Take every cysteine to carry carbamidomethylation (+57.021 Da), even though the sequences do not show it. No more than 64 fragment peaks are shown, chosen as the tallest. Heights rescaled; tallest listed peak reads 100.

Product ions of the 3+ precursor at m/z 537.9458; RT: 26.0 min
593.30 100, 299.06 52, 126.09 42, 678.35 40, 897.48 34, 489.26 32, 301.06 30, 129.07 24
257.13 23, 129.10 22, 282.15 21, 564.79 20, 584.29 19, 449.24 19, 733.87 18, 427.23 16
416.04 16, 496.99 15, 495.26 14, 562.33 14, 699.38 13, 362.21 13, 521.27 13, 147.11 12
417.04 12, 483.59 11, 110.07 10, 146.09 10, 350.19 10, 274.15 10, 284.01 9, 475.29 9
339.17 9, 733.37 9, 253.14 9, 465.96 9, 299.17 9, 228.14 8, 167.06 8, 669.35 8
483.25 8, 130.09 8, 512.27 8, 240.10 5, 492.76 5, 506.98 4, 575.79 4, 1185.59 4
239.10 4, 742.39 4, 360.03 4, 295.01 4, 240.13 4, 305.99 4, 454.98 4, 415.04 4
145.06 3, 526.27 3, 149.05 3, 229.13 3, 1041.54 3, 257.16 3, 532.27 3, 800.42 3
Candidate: GAQK[+42.0106]GSGSPTHSLSQK
Match probability: 99%
Modified residues: acetylation on K4; Formula: C66H110N22O25; Calculated monoisotopic mass: 1610.8012 Da; Bond coverage: 12 of 15; Source protein: Protein PIMREG (PIMREG, Q9BSJ6); Position in protein: 124-139; Protein's organism: Homo sapiens; Order taken from the database: G1-A2, P9-T10, S14-Q15
Fragment annotation: y12++ at 593.30, Imm-K(ac)-NH3 at 126.09, y13++ at 678.35, y8 at 897.48, b2 at 129.07, b3 at 257.13, y1-H2O at 129.10, y11++ at 564.79, y12-H2O++ at 584.29, y8++ at 449.24, y14-NH3++ at 733.87, b4 at 427.23, y14+++ at 495.26, y5 at 562.33, y6 at 699.38, y3 at 362.21, y10++ at 521.27, y1 at 147.11, Imm-H at 110.07, y6++ at 350.19, y4 at 475.29, y14-H2O++ at 733.37, int. QK[+42.0106] at 299.17, int. K[+42.0106]G at 228.14, y13-H2O++ at 669.35, y1-NH3 at 130.09, y10-H2O++ at 512.27, b3-NH3 at 240.10, y9++ at 492.76, y12 at 1185.59, y14++ at 742.39, int. GS at 145.06, a3 at 229.13, y10 at 1041.54, y2-H2O at 257.16, precursor-NH3+++ at 532.27

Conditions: Organism(s): Homo sapiens. Enzyme used for proteolysis: trypsin. Acquired with HCD fragmentation.